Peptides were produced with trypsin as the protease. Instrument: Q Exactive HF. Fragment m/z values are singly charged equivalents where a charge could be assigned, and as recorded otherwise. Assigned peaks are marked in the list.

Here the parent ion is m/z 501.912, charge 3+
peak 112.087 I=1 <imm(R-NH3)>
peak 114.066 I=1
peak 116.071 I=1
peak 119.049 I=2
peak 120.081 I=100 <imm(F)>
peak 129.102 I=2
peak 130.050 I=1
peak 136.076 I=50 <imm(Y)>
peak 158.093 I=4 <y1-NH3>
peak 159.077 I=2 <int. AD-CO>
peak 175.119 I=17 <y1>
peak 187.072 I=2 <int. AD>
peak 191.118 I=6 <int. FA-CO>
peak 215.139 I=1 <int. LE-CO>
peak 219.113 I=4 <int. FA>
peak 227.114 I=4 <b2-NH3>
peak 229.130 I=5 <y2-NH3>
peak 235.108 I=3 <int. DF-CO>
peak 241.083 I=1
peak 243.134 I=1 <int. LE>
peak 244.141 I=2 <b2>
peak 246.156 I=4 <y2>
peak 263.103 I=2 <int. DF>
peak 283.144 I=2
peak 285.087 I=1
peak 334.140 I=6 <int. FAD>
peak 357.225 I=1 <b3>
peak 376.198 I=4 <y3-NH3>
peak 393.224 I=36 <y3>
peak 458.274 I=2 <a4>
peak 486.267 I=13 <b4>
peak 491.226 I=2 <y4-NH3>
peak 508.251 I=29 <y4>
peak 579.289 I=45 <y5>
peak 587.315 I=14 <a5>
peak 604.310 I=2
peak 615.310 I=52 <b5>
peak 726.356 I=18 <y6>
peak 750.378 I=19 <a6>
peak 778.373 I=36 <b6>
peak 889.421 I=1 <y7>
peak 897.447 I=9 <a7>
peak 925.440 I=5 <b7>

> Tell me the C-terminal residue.
The residue is arginine (R).

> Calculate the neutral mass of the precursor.
Result 1502.714 Da; calc: (m/z − 1.00728) × 3.

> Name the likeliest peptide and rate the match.
SRLEEYFADFAR (confident, 99%)